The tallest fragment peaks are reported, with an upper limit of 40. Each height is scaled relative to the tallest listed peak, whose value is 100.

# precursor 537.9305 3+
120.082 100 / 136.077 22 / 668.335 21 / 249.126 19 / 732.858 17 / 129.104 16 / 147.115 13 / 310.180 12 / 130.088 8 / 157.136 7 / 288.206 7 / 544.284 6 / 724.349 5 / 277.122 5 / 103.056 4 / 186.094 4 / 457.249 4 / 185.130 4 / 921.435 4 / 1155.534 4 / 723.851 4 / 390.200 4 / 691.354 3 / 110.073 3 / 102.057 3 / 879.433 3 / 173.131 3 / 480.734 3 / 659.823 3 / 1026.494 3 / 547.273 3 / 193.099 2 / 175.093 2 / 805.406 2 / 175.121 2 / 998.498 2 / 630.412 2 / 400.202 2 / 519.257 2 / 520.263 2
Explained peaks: 147.115 is y1, 310.180 is y2, 457.249 is y3, 544.284 is y4, 691.354 is y5, 668.335 is y10(2+), 732.858 is y11(2+), 277.122 is b2, 547.273 is b4, 921.435 is b7, 1155.534 is b9, 129.104 is y1-18, 130.088 is y1-17, 659.823 is y10-17(2+), 723.851 is y11-18(2+), 724.349 is y11-17(2+), 249.126 is a2, 400.202 is internal ENR, 102.057 is Imm-E, 120.082 is Imm-F, 136.077 is Imm-Y
Proposed sequence: FENRPYNFSFYK (prob. 0.99)
Modifications: none; Monoisotopic mass: 1610.7518 Da; Precursor mass error: +11.1 ppm; Intensity explained: 81%; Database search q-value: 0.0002; Residues whose order the peaks leave open: N3-R4, P5-N7

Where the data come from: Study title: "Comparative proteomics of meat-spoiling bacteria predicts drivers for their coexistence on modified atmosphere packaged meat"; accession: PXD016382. Sample details: material: bacterial cells; medium: meat simulation medium; time: exponential growth phase. Proteolysis was carried out with trypsin. Mass spectrometer: Q Exactive HF-X. Fragmentation method: HCD.